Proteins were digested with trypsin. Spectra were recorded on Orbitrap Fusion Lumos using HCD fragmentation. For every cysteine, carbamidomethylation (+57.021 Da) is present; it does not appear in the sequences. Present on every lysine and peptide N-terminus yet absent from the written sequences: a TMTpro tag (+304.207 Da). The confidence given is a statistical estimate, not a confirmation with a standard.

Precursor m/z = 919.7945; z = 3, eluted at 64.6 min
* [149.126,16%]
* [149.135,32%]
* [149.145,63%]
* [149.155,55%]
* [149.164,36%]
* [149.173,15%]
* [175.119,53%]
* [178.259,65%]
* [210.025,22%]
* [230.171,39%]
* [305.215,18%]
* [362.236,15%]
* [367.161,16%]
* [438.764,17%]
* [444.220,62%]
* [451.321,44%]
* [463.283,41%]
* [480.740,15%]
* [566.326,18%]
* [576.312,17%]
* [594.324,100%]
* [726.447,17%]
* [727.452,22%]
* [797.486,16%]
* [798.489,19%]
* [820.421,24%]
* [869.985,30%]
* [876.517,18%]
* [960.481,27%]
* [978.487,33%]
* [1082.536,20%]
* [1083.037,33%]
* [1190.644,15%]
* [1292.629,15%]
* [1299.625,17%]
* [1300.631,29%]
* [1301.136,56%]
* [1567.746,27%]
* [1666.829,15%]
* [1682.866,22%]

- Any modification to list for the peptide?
  No reportable modification.

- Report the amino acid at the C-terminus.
  Arginine, symbol R.

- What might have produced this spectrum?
  GTMPEGTIVCCLEEKPGDR
Match probability: 0.90

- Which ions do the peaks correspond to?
  y1 175.119; y4 444.220; y5 876.517; y5^2+ 438.764; y10 1567.746; y11 1666.829; y16^2+ 1082.536; b1 362.236; b2 463.283; b3 594.324; b5 820.421; b7 978.487; b9 1190.644; b3-18 576.312; b7-18 960.481; a3 566.326; whole tag 305.215; y16^2+ isotope 1083.037

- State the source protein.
  Large ribosomal subunit protein uL2 (Rpl8, P62918), residues 105 to 123; the same sequence is also encoded elsewhere (other genes: 1).

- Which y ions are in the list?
  y1, y4, y5, y10, y11 and y16.